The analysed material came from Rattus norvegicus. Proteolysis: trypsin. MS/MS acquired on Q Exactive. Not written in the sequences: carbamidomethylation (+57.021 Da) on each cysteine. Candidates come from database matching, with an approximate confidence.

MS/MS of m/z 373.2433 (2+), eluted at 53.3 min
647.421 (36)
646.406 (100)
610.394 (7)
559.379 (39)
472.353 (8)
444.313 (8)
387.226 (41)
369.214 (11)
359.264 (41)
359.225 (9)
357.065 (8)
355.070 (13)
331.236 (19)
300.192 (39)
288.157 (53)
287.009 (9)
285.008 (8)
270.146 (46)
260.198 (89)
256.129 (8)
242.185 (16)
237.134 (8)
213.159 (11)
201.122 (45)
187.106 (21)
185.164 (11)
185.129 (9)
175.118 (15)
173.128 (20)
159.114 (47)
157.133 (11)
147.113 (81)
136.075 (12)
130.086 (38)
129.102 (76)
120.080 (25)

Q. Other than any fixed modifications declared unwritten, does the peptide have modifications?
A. None to report.

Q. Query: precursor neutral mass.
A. 744.472 Da, which is the difference m/z − 1.00728 multiplied by 2.

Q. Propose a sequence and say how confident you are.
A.
1) VSSIVLK [99%]

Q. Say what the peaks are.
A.
  147.113 y1
  260.198 y2
  359.264 y3
  472.353 y4
  559.379 y5
  646.406 y6
  187.106 b2
  387.226 b4
  129.102 y1-H2O
  130.086 y1-NH3
  242.185 y2-H2O
  256.129 b3-H2O
  369.214 b4-H2O
  159.114 a2
  173.128 int(SI-CO)
  185.164 int(IV-CO)
  201.122 int(SI)
  213.159 int(IV)
  270.146 int(SSI-H2O)
  288.157 int(SSI)
  300.192 int(SIV)

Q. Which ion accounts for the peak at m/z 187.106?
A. For m/z 187.106, the assignment is b2: the first 2 residues (VS), charge 1+.

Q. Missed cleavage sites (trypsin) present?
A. No missed sites.

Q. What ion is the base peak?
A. Ion y6 is the peak at m/z 646.406: the last 6 residues (SSIVLK), charge 1+.